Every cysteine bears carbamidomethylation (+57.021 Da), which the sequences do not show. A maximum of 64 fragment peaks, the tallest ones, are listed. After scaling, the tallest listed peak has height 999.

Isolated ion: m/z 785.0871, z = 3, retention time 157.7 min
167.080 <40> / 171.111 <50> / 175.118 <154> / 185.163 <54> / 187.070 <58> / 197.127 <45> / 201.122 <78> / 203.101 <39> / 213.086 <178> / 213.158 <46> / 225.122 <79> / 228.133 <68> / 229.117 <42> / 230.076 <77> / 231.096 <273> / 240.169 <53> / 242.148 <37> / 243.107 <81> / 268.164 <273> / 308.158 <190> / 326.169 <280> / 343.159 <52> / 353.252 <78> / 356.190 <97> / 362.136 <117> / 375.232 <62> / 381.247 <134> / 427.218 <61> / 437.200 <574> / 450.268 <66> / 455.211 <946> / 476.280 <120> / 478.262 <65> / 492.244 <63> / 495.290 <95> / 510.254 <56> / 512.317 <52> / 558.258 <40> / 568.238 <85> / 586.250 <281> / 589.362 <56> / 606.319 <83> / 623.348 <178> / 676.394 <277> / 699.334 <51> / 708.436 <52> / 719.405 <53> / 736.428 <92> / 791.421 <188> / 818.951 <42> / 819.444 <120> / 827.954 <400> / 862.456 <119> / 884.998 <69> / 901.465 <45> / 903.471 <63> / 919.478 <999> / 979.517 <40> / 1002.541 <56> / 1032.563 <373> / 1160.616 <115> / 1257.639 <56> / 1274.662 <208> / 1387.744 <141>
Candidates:
- [Gln->pyro-Glu]-QLTEMLPGILNQLGADSLTSLR (firm)
Elemental formula: C102H173N27O34S
Theoretical neutral mass: 2352.2359 Da
Precursor error: +1.5 ppm
Explained intensity: 86%
Bond coverage: 17 of 21
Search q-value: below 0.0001
Order taken from the database: Q1-L2, P7-I9, S20-L21
Labelled peaks: int(GI) (171.111), y1 (175.118), int(AD) (187.070), a2 (197.127), int(SL) (201.122), int(TE-CO) (203.101), int(TE-H2O) (213.086), b2 (225.122), int(LN) (228.133), int(TE) (231.096), int(QL) (242.148), int(NQ) (243.107), int(LPG) (268.164), b3-H2O (308.158), b3 (326.169), int(LNQ) (356.190), int(TEM) (362.136), y3 (375.232), int(LPGI) (381.247), a4 (427.218), b4-H2O (437.200), b4 (455.211), y4 (476.280), int(PGILN) (495.290), a5 (558.258), b5-H2O (568.238), b5 (586.250), y5 (589.362), int(PGILNQ) (623.348), y6 (676.394), b6 (699.334), y7 (791.421), y16-H2O++ (818.951), y16-NH3++ (819.444), y16++ (827.954), y8 (862.456), y9-H2O (901.465), y9 (919.478), y10 (1032.563), y11 (1160.616), y12-NH3 (1257.639), y12 (1274.662), y13 (1387.744)

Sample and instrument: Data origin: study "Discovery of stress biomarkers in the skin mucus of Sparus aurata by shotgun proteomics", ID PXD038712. The sample was taken from Sparus aurata. Experimental condition: material: skin mucus; treatment: hypoxia. The enzyme used for digestion was trypsin. Run on Q Exactive.